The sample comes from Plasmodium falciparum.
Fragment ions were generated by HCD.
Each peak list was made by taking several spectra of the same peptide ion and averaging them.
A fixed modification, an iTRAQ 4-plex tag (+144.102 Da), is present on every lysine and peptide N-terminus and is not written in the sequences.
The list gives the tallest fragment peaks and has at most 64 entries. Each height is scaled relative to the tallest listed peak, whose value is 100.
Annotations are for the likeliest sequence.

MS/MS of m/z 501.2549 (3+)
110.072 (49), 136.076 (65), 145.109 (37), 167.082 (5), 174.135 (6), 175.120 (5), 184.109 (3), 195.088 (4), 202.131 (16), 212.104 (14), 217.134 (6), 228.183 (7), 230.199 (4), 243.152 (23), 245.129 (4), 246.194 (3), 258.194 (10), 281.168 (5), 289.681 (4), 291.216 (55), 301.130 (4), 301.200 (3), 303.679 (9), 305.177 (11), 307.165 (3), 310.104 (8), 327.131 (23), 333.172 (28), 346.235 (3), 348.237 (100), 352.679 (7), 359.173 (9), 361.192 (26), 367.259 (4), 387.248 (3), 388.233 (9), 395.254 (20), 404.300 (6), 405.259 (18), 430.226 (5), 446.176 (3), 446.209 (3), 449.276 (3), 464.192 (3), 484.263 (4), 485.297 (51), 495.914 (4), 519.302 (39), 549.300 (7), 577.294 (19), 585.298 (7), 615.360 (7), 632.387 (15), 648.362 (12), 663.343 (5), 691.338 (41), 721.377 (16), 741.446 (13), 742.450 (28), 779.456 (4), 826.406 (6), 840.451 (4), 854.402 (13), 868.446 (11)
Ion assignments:
  291.216 y1
  348.237 y2
  485.297 y3
  243.152 y3++
  648.362 y4
  585.298 y8++
  202.131 b1
  333.172 b2
  430.226 b3
  577.294 b4
  691.338 b5
  854.402 b6
  174.135 a1
  305.177 a2
  549.300 a4
  663.343 a5
  826.406 a6
  195.088 int(HG)
  217.134 int(PF-CO)
  245.129 int(PF)
  301.130 int(YH)
  327.131 int(YY)
  359.173 int(PFN)
  464.192 int(YYH)
  110.072 Imm-H
  136.076 Imm-Y
  145.109 cleaved tag
Sequences that fit:
#1 GMPFNYYHGK - 99%
Modifications: only the fixed ones | Molecular formula: C65[13C]6H100N16[15N]2O16S | Monoisotopic mass: 1500.7427 Da | Bonds covered: 9 of 9 | Stretches of unproven order: none